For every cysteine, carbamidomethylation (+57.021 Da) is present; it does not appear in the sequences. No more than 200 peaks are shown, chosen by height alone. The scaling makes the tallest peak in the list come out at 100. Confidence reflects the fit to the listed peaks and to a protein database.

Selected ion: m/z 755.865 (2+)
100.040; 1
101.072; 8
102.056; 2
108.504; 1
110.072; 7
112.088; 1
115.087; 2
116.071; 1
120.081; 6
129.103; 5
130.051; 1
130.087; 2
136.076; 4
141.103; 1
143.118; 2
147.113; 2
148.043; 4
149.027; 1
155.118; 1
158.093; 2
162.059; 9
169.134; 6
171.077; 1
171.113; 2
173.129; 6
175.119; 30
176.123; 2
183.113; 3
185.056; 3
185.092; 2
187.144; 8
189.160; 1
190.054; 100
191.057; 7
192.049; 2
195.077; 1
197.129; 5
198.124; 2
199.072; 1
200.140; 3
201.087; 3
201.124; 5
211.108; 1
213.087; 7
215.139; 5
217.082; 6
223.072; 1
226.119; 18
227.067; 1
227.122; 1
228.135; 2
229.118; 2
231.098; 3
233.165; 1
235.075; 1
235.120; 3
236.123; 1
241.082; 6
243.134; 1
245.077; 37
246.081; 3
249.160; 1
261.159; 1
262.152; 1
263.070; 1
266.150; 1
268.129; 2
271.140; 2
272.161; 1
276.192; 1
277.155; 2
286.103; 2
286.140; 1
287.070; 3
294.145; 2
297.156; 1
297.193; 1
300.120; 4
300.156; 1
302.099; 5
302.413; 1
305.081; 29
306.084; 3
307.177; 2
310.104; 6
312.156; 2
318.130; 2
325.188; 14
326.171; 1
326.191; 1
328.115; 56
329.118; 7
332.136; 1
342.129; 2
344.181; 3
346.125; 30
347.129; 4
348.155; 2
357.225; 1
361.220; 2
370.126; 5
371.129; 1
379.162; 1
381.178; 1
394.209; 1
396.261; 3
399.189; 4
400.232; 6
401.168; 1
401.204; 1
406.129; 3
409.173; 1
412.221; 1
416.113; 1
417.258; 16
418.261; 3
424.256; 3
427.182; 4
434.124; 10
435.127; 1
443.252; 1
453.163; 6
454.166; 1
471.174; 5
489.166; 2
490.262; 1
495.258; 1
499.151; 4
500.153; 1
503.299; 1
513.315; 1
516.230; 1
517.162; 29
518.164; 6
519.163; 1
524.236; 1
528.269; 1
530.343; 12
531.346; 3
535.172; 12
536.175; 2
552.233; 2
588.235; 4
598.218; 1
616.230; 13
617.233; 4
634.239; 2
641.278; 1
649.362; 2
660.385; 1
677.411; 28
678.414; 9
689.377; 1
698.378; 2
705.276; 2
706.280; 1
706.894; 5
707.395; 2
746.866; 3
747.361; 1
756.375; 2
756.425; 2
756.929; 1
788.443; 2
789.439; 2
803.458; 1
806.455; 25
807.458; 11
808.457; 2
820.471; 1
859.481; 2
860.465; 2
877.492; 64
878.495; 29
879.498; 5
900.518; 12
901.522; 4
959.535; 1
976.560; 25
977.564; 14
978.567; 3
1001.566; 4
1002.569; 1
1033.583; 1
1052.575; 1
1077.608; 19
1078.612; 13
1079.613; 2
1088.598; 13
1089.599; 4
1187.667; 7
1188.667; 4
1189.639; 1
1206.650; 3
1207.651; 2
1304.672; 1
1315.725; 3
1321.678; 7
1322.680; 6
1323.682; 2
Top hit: [Acetyl]-M[Oxidation]DETVAEFIK[GG]R, 0.99
Mods: acetylation on the N-terminus, oxidation on M1 and a diglycine remnant of ubiquitin on K10
Molecular formula: C64H103N17O23S
Matched intensity: 72%
Protein match: Centromere protein N (CENPN, Q96H22)
Position in protein: 1-11
Species: Homo sapiens
Peak identities:
mz,ion
102.056,imm(E)
112.088,imm(R-NH3)
120.081,imm(F)
143.118,int. VA-CO
158.093,y1-NH3
162.059,a1
171.113,int. VA
173.129,int. TV-CO
175.119,y1
176.123,y1 M+1
183.113,int. TV-H2O
190.054,b1
191.057,b1 M+1
201.087,int. AE
201.124,int. TV
213.087,int. ET-H2O
217.082,int. DE-CO
227.067,int. DE-H2O
231.098,int. ET
233.165,int. FI-CO
241.082,b2-CH4SO
245.077,int. DE
246.081,int. DE M+1
261.159,int. FI
272.161,int. TVA
287.070,b2-H2O
300.156,int. VAE
305.081,b2
306.084,b2 M+1
328.115,int. DET-H2O
329.118,int. DET-H2O M+1
346.125,int. DET
347.129,int. DET M+1
348.155,int. AEF
370.126,b3-CH4SO
371.129,b3-CH4SO M+1
400.232,y2-NH3
401.204,int. ETVA
406.129,a3
416.113,b3-H2O
417.258,y2
418.261,y2 M+1
434.124,b3
435.127,b3 M+1
471.174,b4-CH4SO
503.299,int. FIK[GG]
513.315,y3-NH3
517.162,b4-H2O
518.164,b4-H2O M+1
519.163,b4-H2O M+2
530.343,y3
531.346,y3 M+1
535.172,b4
536.175,b4 M+1
616.230,b5-H2O
617.233,b5-H2O M+1
634.239,b5
641.278,b6-CH4SO
660.385,y4-NH3
677.411,y4
678.414,y4 M+1
705.276,b6
706.280,b6 M+1
746.866,prec-H2O++
747.361,prec-H2O++ M+1
788.443,y5-H2O
806.455,y5
807.458,y5 M+1
808.457,y5 M+2
859.481,y6-H2O
860.465,y6-NH3
877.492,y6
878.495,y6 M+1
879.498,y6 M+2
959.535,y7-NH3
976.560,y7
977.564,y7 M+1
978.567,y7 M+2
1077.608,y8
1078.612,y8 M+1
1079.613,y8 M+2
1206.650,y9
1207.651,y9 M+1
1321.678,y10
1322.680,y10 M+1
1323.682,y10 M+2

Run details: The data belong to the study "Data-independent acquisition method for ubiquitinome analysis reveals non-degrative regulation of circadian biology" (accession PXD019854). This sample is of Homo sapiens origin. The study develops a data-independent acquisition workflow for antibody-enriched diGly (ubiquitin remnant) peptides and applies it to TNF signaling and the circadian ubiquitinome in human cell lines. Conditions of this sample: strain: U2OS; material: cells; treatment: MG132 (proteasome inhibitor); dose: 10 µM; time: 4 h; medium: DMEM with 10% fetal bovine serum; extract: diGly (K-ε-GG) antibody enrichment; fraction: pool P1. The digesting enzyme was trypsin. How were the spectra acquired? On Q Exactive, using HCD.